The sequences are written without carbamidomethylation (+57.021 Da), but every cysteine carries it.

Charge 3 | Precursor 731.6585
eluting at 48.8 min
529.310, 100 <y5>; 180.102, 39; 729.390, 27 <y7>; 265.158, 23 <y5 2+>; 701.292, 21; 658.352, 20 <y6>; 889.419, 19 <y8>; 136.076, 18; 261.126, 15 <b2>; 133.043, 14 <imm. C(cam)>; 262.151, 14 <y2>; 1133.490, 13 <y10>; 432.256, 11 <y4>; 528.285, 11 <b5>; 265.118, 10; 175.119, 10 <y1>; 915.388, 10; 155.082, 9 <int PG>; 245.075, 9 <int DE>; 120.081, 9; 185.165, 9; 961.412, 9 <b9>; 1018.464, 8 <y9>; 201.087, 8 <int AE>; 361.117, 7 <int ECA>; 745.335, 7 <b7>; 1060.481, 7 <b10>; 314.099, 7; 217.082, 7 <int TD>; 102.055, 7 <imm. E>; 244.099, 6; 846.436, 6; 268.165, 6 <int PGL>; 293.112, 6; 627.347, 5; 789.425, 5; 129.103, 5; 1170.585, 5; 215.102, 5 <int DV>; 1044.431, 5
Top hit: LM(+15.99)PGLGCTDVDECAEPGLSR
Probability correct: 0.99
Calculated mass: 2191.9548 Da | Mass error: -0.5 ppm | Backbone bonds with an ion: 13 of 19 | From protein: Uromodulin (UMOD, A0ABI7Z939) | Location: 102-121 | Neutral mass: 2191.954 Da

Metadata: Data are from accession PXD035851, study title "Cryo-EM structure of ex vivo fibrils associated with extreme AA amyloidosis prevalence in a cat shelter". Species sampled: Felis catus. Sample details: strain: domestic short hair; material: kidney; health: AA amyloidosis with renal failure; setting: animal shelter. Proteins were subjected to digestion with trypsin. The spectra come from Q Exactive, and fragmentation was by HCD.